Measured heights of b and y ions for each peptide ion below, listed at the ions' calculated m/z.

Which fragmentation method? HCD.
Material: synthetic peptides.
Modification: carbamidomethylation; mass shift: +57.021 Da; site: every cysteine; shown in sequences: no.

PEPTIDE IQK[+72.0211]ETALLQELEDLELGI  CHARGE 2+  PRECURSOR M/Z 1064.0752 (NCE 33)
132.102:11 y1,
189.123:41 y2,
242.150:81 b2,
302.207:15 y3,
442.266:56 b3,
549.314:14 b9^2,
571.309:39 b4,
613.835:43 b10^2,
743.393:79 b6,
856.477:100 b7,
969.562:52 b8,
1097.620:20 b9,
1226.663:53 b10

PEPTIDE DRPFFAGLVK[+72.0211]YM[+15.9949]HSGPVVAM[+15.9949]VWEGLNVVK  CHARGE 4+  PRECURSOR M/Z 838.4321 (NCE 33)
147.113:22 y1,
173.128:10 y3^2,
246.181:19 y2,
272.135:7 b2,
315.203:2 y6^2,
345.250:7 y3,
396.195:10 b7^2,
452.737:10 b8^2,
459.293:14 y4,
572.377:3 y5,
602.330:10 b10^2,
629.398:60 y6,
664.333:4 b17^3,
683.861:3 b11^2,
721.035:3 b19^3,
734.362:6 b6,
757.379:6 b12^2,
758.441:58 y7,
791.383:16 b7,
825.909:11 b13^2,
869.424:13 b14^2,
897.935:64 b15^2,
904.468:20 b8,
944.520:100 y8,
995.996:94 b17^2,
1003.536:18 b9,
1043.588:37 y9,
1045.530:47 b18^2,
1081.049:51 b19^2,
1154.566:23 b20^2,
1190.624:13 y10,
1203.652:13 b10,
1204.100:12 b21^2,
1261.661:8 y11,
1366.715:7 b11,
1513.751:5 b12,
1650.810:4 b13

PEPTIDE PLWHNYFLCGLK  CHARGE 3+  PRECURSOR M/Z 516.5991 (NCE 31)
147.113:100 y1,
211.144:21 b2,
260.197:25 y2,
267.645:21 b4^2,
317.218:68 y3,
324.666:96 b5^2,
369.204:17 y6^2,
397.223:33 b3,
406.198:17 b6^2,
450.736:10 y7^2,
477.249:96 y4,
479.732:9 b7^2,
534.282:29 b4,
576.287:81 y9^2,
590.333:56 y5,
648.325:37 b5,
669.327:17 y10^2,
701.342:1 b11^2,
725.869:7 y11^2,
737.401:23 y6,
811.389:17 b6,
900.465:24 y7,
958.457:7 b7,
1014.508:24 y8

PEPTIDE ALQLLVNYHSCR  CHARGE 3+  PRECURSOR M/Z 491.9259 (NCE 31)
175.119:87 y1,
185.128:99 b2,
280.124:11 y4^2,
313.187:45 b3,
335.150:20 y2,
361.656:23 y5^2,
418.677:41 y6^2,
422.182:51 y3,
426.271:12 b4,
468.211:77 y7^2,
524.753:64 y8^2,
559.241:71 y4,
581.295:54 y9^2,
645.325:18 y10^2,
701.867:1 y11^2,
722.304:31 y5,
836.347:100 y6,
935.415:50 y7,
1048.499:29 y8,
1161.583:1 y9

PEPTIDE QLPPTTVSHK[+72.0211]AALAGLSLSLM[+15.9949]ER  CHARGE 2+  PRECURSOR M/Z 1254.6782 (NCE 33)
175.119:16 y1,
242.150:8 b2,
339.203:11 b3,
961.510:54 b9,
964.513:5 y8,
1232.663:5 b11,
1276.693:100 y12

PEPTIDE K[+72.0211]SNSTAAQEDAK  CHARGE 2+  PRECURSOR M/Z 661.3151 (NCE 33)
147.113:2 y1,
218.150:1 y2,
288.155:1 b2,
661.315:100 y6,
732.352:1 y7

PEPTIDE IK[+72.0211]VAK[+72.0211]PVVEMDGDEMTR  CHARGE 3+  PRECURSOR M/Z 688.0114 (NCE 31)
175.119:37 y1,
314.207:26 b2,
342.718:13 b5^2,
391.245:27 b6^2,
407.207:21 y3,
413.276:53 b3,
440.779:8 b7^2,
484.313:36 b4,
536.250:29 y4,
542.208:1 y9^2,
641.276:6 y11^2,
651.277:7 y5,
684.429:100 b5,
706.379:1 b12^2,
708.298:53 y6,
781.482:8 b6,
823.325:52 y7,
880.550:15 b7,
954.366:40 y8,
979.619:2 b8,
1083.408:55 y9,
1108.661:4 b9,
1182.477:47 y10,
1281.545:1 y11,
1378.598:1 y12

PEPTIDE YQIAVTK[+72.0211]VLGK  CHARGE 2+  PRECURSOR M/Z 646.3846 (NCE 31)
147.113:87 y1,
204.134:13 y2,
292.129:100 b2,
317.218:12 y3,
405.213:9 b3,
408.763:3 y7^2,
416.287:82 y4,
444.282:2 y8^2,
573.332:27 b10^2,
575.319:4 b5,
616.403:11 y5,
717.451:18 y6,
816.519:9 y7,
887.556:27 y8,
1000.640:36 y9,
1145.656:1 b10

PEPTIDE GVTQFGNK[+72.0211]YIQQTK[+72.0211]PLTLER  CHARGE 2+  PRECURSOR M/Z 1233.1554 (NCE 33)
157.097:7 b2,
175.119:17 y1,
258.145:6 b3,
304.162:11 y2,
386.203:2 b4,
417.246:11 y3,
518.293:15 y4,
533.272:4 b5,
590.293:1 b6,
631.377:3 y5,
704.336:3 b7,
728.430:100 y6,
904.452:6 b8,
928.546:21 y7,
1029.594:23 y8,
1067.516:2 b9,
1157.652:28 y9,
1180.600:3 b10,
1285.711:52 y10,
1398.795:38 y11,
1561.858:34 y12,
1761.974:8 y13,
1876.017:4 y14,
1933.039:10 y15

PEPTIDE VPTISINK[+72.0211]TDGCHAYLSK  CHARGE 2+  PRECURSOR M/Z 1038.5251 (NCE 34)
147.113:15 y1,
197.128:53 b2,
234.145:50 y2,
298.176:100 b3,
347.229:31 y3,
411.260:24 b4,
498.292:27 b5,
510.292:39 y4,
581.329:28 y5,
718.388:27 y6,
725.419:8 b7,
925.535:7 b8,
935.440:6 y8,
1141.610:7 b10